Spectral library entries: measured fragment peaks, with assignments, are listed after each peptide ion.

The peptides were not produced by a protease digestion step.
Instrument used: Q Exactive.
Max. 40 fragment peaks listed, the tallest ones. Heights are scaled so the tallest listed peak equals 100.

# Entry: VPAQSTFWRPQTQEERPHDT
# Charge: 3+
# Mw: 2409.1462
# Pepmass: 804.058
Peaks
141.103 (35.2) "internal-PA-CO"
168.066 (8.6)
169.097 (44.7) "internal-PA"
169.134 (26.5) "a(2)"
197.129 (30.5) "b(2)"
204.087 (32.5)
240.134 (8.6)
268.166 (8.7) "b(3)"
297.156 (51.3) "internal-PAQ"
311.171 (13.4)
382.209 (8.1)
396.224 (6.9) "b(4)"
462.217 (7.4)
469.205 (14.9) "y(4)"
483.257 (7.4) "b(5)"
625.304 (6.7) "y(5)"
709.330 (8.2)
747.358 (14.2) "y(12) 2+"
754.346 (19.8) "y(6)"
765.361 (34.7)
771.035 (51.5) "y(19) 3+"
810.388 (6.2)
840.401 (37.1) "y(13) 2+"
913.937 (32.4) "y(14) 2+"
948.438 (14.0)
955.953 (15.2)
964.456 (33.9) "y(15) 2+"
977.973 (7.3)
1007.973 (94.1) "y(16) 2+"
1047.985 (15.2)
1062.998 (12.8) "y(17)-H2O 2+"
1063.494 (33.1) "y(17)-NH3 2+"
1072.003 (37.7) "y(17) 2+"
1072.504 (100.0)
1089.998 (6.2)
1107.522 (88.6) "y(18) 2+"
1156.045 (12.5) "y(19) 2+"
1156.554 (25.1) "y(19) 2+ 13C"
1194.894 (6.2)
1337.609 (15.9) "y(11)"
How sure: confident, 99%

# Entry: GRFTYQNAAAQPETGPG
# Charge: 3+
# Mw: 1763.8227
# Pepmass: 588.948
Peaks
148.061 (8.6)
155.082 (15.4) "y(2)-H2O"
173.092 (100.0) "y(2)"
185.165 (10.5)
199.108 (13.1) "internal-PE-CO"
213.160 (8.9)
227.103 (27.6) "internal-PE"
230.114 (25.3) "y(3)"
239.114 (9.9)
265.118 (34.8) "internal-TY"
272.161 (13.2)
293.113 (16.9)
310.141 (15.4) "internal-PET-H2O"
328.150 (19.9) "internal-PET"
331.162 (14.4) "y(4)"
367.162 (11.4)
385.173 (11.6) "internal-PETG"
434.210 (13.0) "b(7) 2+"
462.247 (9.6) "b(4)"
469.728 (27.3) "b(8) 2+"
495.909 (10.1)
501.914 (10.7)
539.249 (14.5) "y(6)-H2O"
557.258 (37.6) "y(6)"
607.316 (9.7)
625.311 (13.0) "b(5)"
644.822 (13.4)
667.305 (10.6) "y(7)-H2O"
752.368 (17.0)
867.411 (25.7) "b(7)"
883.420 (13.6)
884.421 (27.5)
910.454 (12.6) "a(8)"
938.447 (15.5) "b(8)"
981.494 (9.4) "a(9)"
1009.484 (17.9) "b(9)"
1052.528 (12.8) "a(10)"
1080.519 (18.9) "b(10)"
1180.584 (17.8) "a(11)"
1208.582 (25.6) "b(11)"
How sure: confident, 99%

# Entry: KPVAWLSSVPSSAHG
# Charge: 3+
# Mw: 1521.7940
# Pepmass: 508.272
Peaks
159.092 (10.8) "imm. W"
162.103 (5.2)
169.134 (7.1) "internal-PV-CO"
197.129 (4.5) "internal-PV"
213.098 (39.6) "y(2)"
226.155 (4.7) "b(2)"
249.098 (4.6)
268.166 (8.4) "internal-PVA"
278.130 (28.2) "y(6) 2+"
284.135 (6.6) "y(3)"
307.213 (4.6) "b(3)-H2O"
325.151 (4.8)
325.223 (6.1) "b(3)"
334.218 (7.6)
343.161 (7.0) "internal-PSSA"
371.168 (8.3) "y(4)"
396.260 (8.4) "b(4)"
413.723 (4.4)
452.226 (12.3)
454.244 (6.3) "internal-PVAW"
458.200 (23.7) "y(5)"
480.221 (15.7) "internal-PSSAH"
489.222 (6.3)
537.240 (7.0) "y(6)-H2O"
540.746 (4.7)
555.253 (100.0) "y(6)"
567.329 (5.2) "internal-PVAWL"
582.340 (29.5) "b(5)"
599.299 (4.6)
610.442 (4.4)
638.435 (7.5)
695.423 (14.2) "b(6)"
764.447 (8.3) "b(7)-H2O"
782.458 (5.3) "b(7)"
788.442 (7.5)
789.447 (16.9)
833.468 (7.7)
851.477 (24.0) "b(8)-H2O"
869.489 (23.3) "b(8)"
917.504 (12.3)
How sure: confident, 99%

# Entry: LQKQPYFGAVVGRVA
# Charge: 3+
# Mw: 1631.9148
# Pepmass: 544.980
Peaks
147.044 (6.5)
171.150 (6.3)
205.097 (10.8) "internal-FG"
222.123 (6.1)
225.123 (6.4) "b(2)-NH3"
228.134 (6.8) "internal-GAV"
229.166 (68.3)
233.128 (19.3) "internal-PY-CO"
239.150 (10.4)
242.150 (19.8) "b(2)"
261.123 (16.1) "internal-PY"
296.172 (12.6)
313.198 (9.2) "internal-VGR"
332.193 (18.9)
365.716 (10.7)
385.219 (7.3) "y(4)-NH3"
388.219 (7.3)
402.246 (59.4) "y(4)"
408.192 (7.7) "internal-PYF"
433.241 (10.9)
494.236 (6.0)
498.306 (12.0) "b(4)"
501.315 (100.0) "y(5)"
508.252 (11.4)
536.252 (6.9) "internal-QPYF"
551.284 (14.2)
596.304 (6.6)
600.384 (49.4) "y(6)"
607.320 (15.4)
671.420 (19.9) "y(7)"
696.314 (7.8)
706.388 (6.5)
728.441 (82.1) "y(8)"
792.404 (7.5)
809.400 (9.0)
875.512 (41.6) "y(9)"
893.418 (6.7)
1033.549 (6.9) "b(9)"
1073.506 (7.5)
1135.629 (31.9) "y(11)"
How sure: confident, 99%

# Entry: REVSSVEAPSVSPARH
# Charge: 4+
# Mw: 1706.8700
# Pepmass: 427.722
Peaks
141.102 (7.3)
156.077 (14.9) "y(1)"
159.113 (22.1) "internal-VS-CO"
167.082 (19.6) "internal-PS-H2O"
173.092 (8.0)
175.119 (7.1)
185.092 (27.2) "internal-PS"
187.108 (12.6) "internal-VS"
240.638 (15.6) "y(4) 2+"
266.150 (15.9)
284.156 (36.7) "y(5) 2+"
286.151 (15.3) "b(2)"
312.178 (6.7) "y(2)"
343.210 (17.8)
353.182 (9.0)
357.224 (12.7) "a(3)"
371.193 (12.8) "internal-PSVS"
385.219 (12.3) "b(3)"
412.230 (7.4) "internal-SPAR"
425.731 (64.1) "y(8) 2+"
430.242 (27.9)
454.242 (18.7) "b(4)-H2O"
463.241 (7.9) "y(4)-NH3"
472.251 (18.9) "b(4)"
480.268 (78.3) "y(4)"
529.310 (14.1)
531.289 (30.5) "a(5)"
541.273 (62.8) "b(5)-H2O"
559.284 (100.0) "b(5)"
567.301 (88.3) "y(5)"
616.342 (13.7)
630.358 (38.8) "a(6)"
658.352 (48.4) "b(6)"
666.369 (45.6) "y(6)"
735.390 (7.0) "y(7)-H2O"
753.401 (67.4) "y(7)"
759.402 (15.8) "a(7)"
769.386 (7.0) "b(7)-H2O"
787.395 (58.5) "b(7)"
850.454 (16.1) "y(8)"
How sure: probable, 90%

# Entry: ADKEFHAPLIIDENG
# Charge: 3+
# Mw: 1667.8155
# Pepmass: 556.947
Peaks
156.029 (26.2)
159.092 (40.4)
173.056 (52.9) "y(2)-NH3"
173.129 (23.5)
183.150 (42.6)
185.092 (20.1)
190.082 (21.5) "y(2)"
199.181 (28.1)
201.124 (24.7)
211.144 (51.3)
213.123 (72.1)
215.139 (30.8)
217.082 (39.5)
229.119 (35.2)
235.144 (55.9)
245.077 (68.5)
263.139 (32.4)
284.088 (64.2)
324.228 (24.8) "internal-PLI"
339.094 (19.6)
342.203 (19.9) "internal-IID"
364.671 (19.7) "b(6) 2+"
392.182 (27.8)
400.191 (25.5) "b(7) 2+"
448.717 (29.3) "b(8) 2+"
491.262 (49.1)
505.260 (98.5) "b(9) 2+"
547.804 (71.1)
561.800 (70.6) "b(10) 2+"
583.319 (22.0)
675.857 (23.8) "b(12) 2+"
694.373 (43.1)
713.387 (24.1)
728.337 (47.7) "b(6)"
779.424 (84.1)
799.374 (100.0) "b(7)"
867.437 (23.5)
936.526 (19.3)
1009.509 (83.7) "b(9)"
1122.598 (69.0) "b(10)"
How sure: confident, 99%